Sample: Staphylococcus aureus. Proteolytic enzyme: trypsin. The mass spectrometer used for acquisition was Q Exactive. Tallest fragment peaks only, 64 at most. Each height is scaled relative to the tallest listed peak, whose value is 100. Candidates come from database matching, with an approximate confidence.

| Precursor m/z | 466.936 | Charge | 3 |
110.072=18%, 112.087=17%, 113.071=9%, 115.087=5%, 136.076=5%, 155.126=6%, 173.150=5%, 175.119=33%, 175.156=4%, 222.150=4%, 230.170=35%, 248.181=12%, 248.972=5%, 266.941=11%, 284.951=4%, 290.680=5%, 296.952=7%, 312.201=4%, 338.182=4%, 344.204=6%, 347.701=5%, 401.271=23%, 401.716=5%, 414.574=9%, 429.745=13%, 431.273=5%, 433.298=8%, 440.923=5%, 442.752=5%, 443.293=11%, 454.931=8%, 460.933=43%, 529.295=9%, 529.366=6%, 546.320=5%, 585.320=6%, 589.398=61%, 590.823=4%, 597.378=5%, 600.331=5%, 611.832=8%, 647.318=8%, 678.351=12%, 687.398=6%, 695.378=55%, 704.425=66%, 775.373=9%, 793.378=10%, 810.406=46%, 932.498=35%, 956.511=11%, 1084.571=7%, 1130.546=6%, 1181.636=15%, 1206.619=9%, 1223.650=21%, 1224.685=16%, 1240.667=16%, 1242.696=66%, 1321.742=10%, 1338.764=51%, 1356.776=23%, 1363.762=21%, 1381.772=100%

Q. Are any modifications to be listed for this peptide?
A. Yes, it bears a TMT 6/10/11-plex tag on the N-terminus and a TMT 6/10/11-plex tag on K6.

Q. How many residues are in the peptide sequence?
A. Peptide length = 8 residues.

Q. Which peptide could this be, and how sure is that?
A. (tmt)-GRHDDK(tmt)GR
Reliability: high, 98%
Competing matches: none found

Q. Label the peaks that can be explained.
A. imm(H) 110.072, imm(R-NH3) 112.087, y1 175.119, b2++ 222.150, tag ion 230.170, b3++ 290.680, y4-NH3++ 344.204, y5-NH3++ 401.716, b2 443.293, precursor-H2O+++ 460.933, y3 589.398, b4-NH3 678.351, y4-NH3 687.398, b4 695.378, y4 704.425, b5-NH3 793.378, b5 810.406, y6 956.511, b7 1224.685

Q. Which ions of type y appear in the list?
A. y1, y3, y4 and y6.

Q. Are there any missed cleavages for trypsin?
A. Yes, 2; the enzyme did not cut after R2 and K6.

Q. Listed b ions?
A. b2, b3, b4, b5 and b7.

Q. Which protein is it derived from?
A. UPF0346 protein in crr 3'region (Q7BEF3), residues 15 to 22 (not unique: other genes encoding it, 5).